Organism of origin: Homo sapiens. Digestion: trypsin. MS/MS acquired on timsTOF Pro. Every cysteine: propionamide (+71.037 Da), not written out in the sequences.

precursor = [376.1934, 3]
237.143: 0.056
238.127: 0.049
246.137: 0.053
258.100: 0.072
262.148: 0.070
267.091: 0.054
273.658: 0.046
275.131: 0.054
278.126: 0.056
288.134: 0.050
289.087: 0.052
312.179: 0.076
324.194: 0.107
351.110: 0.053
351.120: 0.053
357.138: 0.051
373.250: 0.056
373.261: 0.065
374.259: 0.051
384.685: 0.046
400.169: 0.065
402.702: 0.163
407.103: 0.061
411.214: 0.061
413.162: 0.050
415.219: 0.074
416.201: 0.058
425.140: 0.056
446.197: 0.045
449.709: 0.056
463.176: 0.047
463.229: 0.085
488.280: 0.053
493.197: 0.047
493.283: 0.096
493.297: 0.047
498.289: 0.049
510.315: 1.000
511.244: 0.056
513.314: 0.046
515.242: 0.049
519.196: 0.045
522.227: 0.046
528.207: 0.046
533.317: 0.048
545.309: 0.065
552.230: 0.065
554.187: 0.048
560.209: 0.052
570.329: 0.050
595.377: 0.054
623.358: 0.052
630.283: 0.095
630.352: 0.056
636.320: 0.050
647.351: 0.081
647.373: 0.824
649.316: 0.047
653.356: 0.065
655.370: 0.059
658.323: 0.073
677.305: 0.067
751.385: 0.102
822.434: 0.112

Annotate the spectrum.
373.261: y3, 510.315: y4, 647.373: y5, 324.194: y5^2, 411.214: y6^2, 493.283: y4-NH3, 630.352: y5-NH3, 402.702: y6-NH3^2, 288.134: b3-H2O, 413.162: internal TCH

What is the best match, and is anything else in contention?
GFTCHHVVR
Probability correct: 0.95
Alternatives: none

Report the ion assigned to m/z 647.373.
The ion observed at m/z 647.373 is y5. It represents the last 5 residues (HHVVR), charge 1+.

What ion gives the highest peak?
Identity of m/z 510.315: y4 - the last 4 residues (HVVR), charge 1+.